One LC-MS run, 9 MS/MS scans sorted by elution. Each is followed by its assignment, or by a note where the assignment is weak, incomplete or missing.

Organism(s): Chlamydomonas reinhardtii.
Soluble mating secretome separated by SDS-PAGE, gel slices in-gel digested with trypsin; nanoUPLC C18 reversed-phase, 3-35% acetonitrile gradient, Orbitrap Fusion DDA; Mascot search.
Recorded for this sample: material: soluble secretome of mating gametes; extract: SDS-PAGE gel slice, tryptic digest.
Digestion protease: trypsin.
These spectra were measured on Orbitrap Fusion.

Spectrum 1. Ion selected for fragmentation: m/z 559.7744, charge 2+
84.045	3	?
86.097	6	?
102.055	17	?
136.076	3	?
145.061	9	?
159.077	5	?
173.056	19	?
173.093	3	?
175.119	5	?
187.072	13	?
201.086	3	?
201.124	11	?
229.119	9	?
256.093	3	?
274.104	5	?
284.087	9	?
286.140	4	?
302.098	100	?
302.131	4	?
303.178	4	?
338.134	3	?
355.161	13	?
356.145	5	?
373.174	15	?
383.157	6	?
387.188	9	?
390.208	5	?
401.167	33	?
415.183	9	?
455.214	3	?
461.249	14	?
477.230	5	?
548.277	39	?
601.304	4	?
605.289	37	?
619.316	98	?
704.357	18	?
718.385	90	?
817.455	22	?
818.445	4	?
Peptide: unknown

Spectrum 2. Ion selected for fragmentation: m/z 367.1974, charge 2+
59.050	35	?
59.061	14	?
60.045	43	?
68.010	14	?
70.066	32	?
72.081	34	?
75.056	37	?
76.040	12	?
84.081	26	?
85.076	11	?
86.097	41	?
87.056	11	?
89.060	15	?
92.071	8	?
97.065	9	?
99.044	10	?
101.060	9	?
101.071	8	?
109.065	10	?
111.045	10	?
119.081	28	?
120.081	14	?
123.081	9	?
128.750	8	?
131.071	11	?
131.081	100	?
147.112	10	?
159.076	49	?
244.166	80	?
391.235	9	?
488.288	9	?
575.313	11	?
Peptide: unknown

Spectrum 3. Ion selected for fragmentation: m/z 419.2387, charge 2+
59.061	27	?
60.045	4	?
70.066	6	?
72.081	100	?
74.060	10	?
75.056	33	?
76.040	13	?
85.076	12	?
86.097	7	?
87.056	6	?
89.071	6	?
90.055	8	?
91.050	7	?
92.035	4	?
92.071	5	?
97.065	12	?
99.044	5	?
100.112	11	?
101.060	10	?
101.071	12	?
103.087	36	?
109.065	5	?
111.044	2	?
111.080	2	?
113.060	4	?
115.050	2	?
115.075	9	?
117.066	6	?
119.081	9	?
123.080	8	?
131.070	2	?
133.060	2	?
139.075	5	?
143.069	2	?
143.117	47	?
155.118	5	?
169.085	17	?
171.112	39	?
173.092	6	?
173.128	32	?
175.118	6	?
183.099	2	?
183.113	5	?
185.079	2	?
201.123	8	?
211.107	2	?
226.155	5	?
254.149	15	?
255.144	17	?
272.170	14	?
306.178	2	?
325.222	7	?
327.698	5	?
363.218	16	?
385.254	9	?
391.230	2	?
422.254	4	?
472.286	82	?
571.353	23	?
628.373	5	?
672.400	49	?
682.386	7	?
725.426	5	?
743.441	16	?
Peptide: none found

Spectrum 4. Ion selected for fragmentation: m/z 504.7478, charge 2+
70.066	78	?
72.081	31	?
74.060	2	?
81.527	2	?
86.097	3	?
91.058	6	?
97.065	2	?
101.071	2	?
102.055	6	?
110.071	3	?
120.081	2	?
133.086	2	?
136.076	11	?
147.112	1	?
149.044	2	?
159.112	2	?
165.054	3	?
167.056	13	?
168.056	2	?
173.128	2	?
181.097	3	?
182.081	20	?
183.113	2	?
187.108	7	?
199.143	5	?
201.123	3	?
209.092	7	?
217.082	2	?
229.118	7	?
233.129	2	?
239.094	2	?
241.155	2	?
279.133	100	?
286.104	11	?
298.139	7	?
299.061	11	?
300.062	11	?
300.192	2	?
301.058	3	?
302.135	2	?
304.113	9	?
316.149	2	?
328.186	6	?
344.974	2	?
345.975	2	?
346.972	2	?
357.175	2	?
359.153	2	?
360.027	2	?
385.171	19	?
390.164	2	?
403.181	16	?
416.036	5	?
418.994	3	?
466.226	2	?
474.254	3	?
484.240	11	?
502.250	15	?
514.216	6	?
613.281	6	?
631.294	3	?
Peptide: unidentified

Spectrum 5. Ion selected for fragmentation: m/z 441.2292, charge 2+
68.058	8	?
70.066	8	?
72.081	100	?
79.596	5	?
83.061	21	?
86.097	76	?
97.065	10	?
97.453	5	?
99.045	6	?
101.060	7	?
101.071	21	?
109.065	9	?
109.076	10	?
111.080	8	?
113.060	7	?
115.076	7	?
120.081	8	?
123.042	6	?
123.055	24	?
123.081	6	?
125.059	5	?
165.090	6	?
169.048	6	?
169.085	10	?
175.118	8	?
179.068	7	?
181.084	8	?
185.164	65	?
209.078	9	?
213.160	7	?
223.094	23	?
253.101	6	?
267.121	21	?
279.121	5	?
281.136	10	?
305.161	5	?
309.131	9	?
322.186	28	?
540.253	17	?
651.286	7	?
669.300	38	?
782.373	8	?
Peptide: not identified

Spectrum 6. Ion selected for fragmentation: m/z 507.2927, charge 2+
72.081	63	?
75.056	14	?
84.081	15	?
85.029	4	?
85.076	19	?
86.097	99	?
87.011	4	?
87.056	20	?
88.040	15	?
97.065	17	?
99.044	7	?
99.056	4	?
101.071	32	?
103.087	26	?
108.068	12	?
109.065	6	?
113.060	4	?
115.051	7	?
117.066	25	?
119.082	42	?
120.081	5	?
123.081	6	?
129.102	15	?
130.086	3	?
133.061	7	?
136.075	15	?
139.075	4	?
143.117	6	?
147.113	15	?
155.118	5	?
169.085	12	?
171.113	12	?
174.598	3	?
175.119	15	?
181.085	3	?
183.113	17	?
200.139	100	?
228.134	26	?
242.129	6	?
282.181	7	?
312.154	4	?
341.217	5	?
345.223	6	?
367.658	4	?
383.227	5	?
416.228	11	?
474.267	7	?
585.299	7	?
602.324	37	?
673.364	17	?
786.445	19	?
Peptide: not identified

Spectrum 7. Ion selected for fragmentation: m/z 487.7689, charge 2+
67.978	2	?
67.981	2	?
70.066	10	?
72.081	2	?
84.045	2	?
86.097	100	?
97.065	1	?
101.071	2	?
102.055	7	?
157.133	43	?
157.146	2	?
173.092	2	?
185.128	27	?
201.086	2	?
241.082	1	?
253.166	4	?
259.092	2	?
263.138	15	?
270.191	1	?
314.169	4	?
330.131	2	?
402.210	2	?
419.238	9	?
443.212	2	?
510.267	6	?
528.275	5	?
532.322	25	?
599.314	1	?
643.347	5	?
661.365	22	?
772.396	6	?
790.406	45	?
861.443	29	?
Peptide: no reliable match

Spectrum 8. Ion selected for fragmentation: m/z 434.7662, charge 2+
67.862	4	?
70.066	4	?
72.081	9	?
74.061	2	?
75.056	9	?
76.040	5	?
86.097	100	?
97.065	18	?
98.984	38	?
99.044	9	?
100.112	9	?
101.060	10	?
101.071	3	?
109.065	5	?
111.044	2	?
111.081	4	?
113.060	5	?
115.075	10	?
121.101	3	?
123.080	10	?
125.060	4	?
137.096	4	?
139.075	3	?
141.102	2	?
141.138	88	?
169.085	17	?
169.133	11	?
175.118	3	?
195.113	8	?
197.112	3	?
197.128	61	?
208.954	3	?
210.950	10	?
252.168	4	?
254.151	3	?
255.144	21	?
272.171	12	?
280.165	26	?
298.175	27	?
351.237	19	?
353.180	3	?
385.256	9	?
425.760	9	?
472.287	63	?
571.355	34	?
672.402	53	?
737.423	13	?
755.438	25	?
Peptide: no reliable match

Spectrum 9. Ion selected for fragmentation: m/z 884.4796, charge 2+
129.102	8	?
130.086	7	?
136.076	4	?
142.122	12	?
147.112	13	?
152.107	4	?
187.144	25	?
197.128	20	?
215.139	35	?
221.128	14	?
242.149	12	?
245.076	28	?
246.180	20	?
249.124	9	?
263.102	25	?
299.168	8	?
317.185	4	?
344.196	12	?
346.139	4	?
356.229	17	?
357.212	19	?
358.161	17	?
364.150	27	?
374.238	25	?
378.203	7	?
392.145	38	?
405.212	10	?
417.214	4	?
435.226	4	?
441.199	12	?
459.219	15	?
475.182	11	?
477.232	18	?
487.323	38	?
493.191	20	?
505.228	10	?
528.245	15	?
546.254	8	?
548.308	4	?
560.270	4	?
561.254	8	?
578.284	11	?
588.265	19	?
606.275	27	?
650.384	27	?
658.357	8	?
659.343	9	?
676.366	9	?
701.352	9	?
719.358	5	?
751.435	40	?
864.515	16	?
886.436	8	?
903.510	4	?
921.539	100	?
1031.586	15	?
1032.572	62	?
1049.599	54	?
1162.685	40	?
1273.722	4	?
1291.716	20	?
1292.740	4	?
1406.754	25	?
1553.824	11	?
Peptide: no peptide assigned